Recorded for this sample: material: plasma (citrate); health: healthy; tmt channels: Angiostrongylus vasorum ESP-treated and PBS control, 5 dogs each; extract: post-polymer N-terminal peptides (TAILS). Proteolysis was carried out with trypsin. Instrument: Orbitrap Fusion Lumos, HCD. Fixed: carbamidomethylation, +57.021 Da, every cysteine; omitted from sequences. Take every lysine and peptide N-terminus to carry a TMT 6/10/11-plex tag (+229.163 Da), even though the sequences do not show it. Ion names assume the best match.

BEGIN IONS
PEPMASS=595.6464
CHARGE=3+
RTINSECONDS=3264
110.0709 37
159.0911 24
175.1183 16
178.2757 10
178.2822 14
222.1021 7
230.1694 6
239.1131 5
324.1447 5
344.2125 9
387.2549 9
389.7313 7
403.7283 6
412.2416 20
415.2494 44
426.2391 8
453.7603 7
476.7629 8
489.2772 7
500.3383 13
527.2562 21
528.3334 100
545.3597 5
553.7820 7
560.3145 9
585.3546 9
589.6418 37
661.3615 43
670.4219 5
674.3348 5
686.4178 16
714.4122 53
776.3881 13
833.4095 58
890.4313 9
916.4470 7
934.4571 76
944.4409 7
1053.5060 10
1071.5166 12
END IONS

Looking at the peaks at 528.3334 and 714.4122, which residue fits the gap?
The distance between the peaks is 186.0788, which fits the residue mass of tryptophan (W), 186.0793.

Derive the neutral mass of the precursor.
The calculation (m/z − 1.00728) × 3 returns 1783.917 Da.

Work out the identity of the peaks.
175.1183: y1, 489.2772: y4, 560.3145: y5, 661.3615: y6, 776.3881: y7, 833.4095: y8, 934.4571: y9, 1071.5166: y10, 344.2125: b1, 415.2494: b2, 528.3334: b3, 714.4122: b4, 426.2391: b5²⁺, 476.7629: b6²⁺, 916.4470: y9-H2O, 1053.5060: y10-H2O, 527.2562: y10-H2O²⁺, 553.7820: b8-H2O²⁺, 387.2549: a2, 500.3383: a3, 686.4178: a4, 589.6418: precursor-H2O³⁺, 239.1131: int(HT), 324.1447: int(WH), 110.0709: imm H, 159.0911: imm W, 230.1694: tag ion

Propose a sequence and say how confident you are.
NALWHTGDTASQVR, confident, 99%

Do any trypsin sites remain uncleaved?
The peptide contains none.

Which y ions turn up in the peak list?
y1, y4, y5, y6, y7, y8, y9 and y10.

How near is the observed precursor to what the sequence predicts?
Compared with the calculated m/z (595.6462), the error amounts to +0.3 ppm.

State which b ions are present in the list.
b1, b2, b3, b4, b5 and b6.